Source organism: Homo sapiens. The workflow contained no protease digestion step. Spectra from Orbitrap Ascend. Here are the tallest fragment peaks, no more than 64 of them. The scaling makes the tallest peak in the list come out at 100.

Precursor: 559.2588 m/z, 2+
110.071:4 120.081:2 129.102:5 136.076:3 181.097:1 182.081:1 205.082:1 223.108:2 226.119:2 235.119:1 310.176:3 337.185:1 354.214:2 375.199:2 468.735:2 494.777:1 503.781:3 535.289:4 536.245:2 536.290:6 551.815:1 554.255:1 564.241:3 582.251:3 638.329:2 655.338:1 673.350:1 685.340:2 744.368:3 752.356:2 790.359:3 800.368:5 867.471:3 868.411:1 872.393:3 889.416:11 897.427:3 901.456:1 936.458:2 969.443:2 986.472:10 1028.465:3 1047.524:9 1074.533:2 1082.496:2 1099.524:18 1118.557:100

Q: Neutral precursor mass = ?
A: By the relation M = (m/z − 1.00728) × 2, M is 1116.503 Da.

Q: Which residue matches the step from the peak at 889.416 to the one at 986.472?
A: The gap is 97.056, which matches proline (P), residue mass 97.053.

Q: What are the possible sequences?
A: MPHKGSFQDA
Certainty: confident

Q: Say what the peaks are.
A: imm. H at 110.071 | imm. F at 120.081 | y2+ at 205.082 | y7+ at 752.356 | y8-NH3+ at 872.393 | y8+ at 889.416 | y9-NH3+ at 969.443 | y9+ at 986.472 | b9+ at 1028.465

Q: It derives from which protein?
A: Alpha-mannosidase 2C1 (MAN2C1, Q9NTJ4), residues 909 to 918.

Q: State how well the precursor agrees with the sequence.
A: The expected m/z is 559.2584, making the error +0.7 ppm.